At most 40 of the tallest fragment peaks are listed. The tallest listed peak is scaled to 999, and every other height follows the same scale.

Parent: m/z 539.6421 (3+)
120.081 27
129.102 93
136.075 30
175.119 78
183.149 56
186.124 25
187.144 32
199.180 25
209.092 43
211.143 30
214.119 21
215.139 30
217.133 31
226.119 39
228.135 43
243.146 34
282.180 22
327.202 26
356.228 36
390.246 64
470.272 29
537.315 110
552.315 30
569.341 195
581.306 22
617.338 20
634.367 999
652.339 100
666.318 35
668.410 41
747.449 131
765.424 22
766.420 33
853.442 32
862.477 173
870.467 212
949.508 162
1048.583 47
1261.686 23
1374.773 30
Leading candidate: NKLNVVSDIPFSKR
Match probability: 99%
Monoisotopic mass: 1615.9046 Da
Error: -0.1 ppm
Matched intensity: 84%
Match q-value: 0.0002
Source protein: Large ribosomal subunit protein eL22 (NEMVEDRAFT_v1g124889, A7SNH4)
Position in protein: 55-68
Protein's organism: Nematostella vectensis
Measured neutral mass: 1615.904 Da
Order not fixed by the main ion series: N1-K2, S12-K13
Assigned peaks: y1 +R = 175.12; y3 +SK = 390.25; y4 +F = 537.32; y5 +P = 634.37; y6 +I = 747.45; y7 +D = 862.48; y8 +S = 949.51; y9 +V = 1048.58; y11 +NV = 1261.69; y12 +L = 1374.77; b2 +NK = 243.15; b3 +L = 356.23; b4 +N = 470.27; b5 +V = 569.34; b6 +V = 668.41; b8 +SD = 870.47; y5-NH3 = 617.34; b2-NH3 = 226.12; b5-NH3 = 552.32; b8-NH3 = 853.44; internal-IP-CO = 183.15; internal-NV-CO = 186.12; internal-IP = 211.14; internal-NV = 214.12; internal-LN = 228.14; internal-LNV = 327.20; immonium F = 120.08

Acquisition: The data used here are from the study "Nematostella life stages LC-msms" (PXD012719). Biological source: Nematostella vectensis. Proteins were cut into peptides with trypsin. The experiment used Q Exactive as its mass spectrometer. Note that fragments of known charge are reported as if singly charged.